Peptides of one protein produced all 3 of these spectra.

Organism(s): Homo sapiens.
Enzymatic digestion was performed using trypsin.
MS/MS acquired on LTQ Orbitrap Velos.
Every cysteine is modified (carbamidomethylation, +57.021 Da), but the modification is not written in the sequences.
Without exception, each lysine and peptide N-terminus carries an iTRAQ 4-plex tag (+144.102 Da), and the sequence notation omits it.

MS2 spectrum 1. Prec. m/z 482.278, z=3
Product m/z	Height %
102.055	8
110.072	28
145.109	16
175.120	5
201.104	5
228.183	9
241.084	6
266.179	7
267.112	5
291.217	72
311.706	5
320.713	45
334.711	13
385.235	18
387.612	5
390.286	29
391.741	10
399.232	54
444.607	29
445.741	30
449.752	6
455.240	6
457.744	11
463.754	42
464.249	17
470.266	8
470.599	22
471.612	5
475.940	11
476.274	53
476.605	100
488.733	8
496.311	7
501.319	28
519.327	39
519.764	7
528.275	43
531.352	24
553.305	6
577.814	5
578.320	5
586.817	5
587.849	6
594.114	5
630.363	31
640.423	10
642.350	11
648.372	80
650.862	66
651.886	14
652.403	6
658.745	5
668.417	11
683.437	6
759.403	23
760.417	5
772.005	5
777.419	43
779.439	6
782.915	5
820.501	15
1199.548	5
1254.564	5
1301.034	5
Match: KNHEEEVK
Confidence: 99%
Assigned peaks:
102.055: imm. E
110.072: imm. H
145.109: intact tag
266.179: b_2^2+
267.112: internal-HE
291.217: y_1
334.711: b_3^2+
390.286: y_2
399.232: b_4^2+
455.240: b_5-17^2+
457.744: y_6^2+
463.754: b_5^2+
476.274: precursor-18^3+
476.605: precursor-17^3+
501.319: y_3-18
519.327: y_3
519.764: b_6-17^2+
528.275: b_6^2+
531.352: b_2
577.814: b_7^2+
578.320: b_7^2+ iso1
630.363: y_4-18
640.423: a_3
648.372: y_4
668.417: b_3
759.403: y_5-18
777.419: y_5
779.439: b_4-18

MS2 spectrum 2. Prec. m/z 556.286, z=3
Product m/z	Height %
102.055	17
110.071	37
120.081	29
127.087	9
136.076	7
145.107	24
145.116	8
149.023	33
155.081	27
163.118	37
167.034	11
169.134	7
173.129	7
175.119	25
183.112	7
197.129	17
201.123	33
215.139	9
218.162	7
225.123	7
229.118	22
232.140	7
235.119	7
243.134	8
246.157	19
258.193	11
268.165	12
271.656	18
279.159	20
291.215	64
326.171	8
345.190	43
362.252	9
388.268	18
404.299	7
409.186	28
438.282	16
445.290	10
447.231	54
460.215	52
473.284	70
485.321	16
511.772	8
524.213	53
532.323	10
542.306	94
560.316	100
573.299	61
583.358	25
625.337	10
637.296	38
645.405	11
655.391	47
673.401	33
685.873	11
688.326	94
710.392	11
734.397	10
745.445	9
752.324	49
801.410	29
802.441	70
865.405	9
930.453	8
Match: TVQSLEIDLDSM[+15.9949]R
Confidence: 99%
Assigned peaks:
102.055: imm. E
145.107: intact tag
175.119: y_1
218.162: a_1
246.157: b_1
345.190: y_3-64
409.186: y_3
445.290: a_3
460.215: y_4-64
473.284: b_3
524.213: y_4
532.323: a_4
542.306: b_4-18
560.316: b_4
573.299: y_5-64
637.296: y_5
645.405: a_5
655.391: b_5-18
673.401: b_5
688.326: y_6-64
752.324: y_6
801.410: y_7-64
802.441: b_6
865.405: y_7
930.453: y_8-64

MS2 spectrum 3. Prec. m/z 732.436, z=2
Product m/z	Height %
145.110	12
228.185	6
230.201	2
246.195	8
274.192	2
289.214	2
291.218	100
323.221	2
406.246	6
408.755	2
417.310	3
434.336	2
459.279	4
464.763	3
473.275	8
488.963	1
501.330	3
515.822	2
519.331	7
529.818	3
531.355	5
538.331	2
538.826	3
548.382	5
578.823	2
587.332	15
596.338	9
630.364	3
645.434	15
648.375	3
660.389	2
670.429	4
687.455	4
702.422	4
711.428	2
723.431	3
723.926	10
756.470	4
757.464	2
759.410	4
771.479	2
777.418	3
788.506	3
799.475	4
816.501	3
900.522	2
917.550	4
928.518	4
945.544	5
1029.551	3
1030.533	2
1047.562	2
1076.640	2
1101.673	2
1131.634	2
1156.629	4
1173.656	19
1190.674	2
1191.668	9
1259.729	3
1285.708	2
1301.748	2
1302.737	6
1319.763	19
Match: KNREELDK
Confidence: 99%
Assigned peaks:
145.110: intact tag
274.192: y_1-17
291.218: y_1
406.246: y_2
408.755: b_4^2+
417.310: b_1
464.763: b_5-17^2+
473.275: b_5^2+
519.331: y_3
529.818: b_6^2+
531.355: b_2
578.823: b_7-17^2+
587.332: b_7^2+
630.364: y_4-18
648.375: y_4
670.429: b_3-17
687.455: b_3
723.431: precursor-18^2+
723.926: precursor-17^2+
759.410: y_5-18
777.418: y_5
788.506: a_4
799.475: b_4-17
816.501: b_4
917.550: a_5
928.518: b_5-17
945.544: b_5
1029.551: y_7-18
1030.533: y_7-17
1047.562: y_7
1156.629: b_7-17
1173.656: b_7

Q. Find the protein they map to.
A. Keratin, type I cytoskeletal 18 (KRT18, P05783).

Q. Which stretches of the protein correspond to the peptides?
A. KNHEEEVK (215-222), KNREELDK (262-269), TVQSLEIDLDSMR (302-314).

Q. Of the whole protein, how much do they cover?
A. Coverage by residue: 29 of 430 (7%).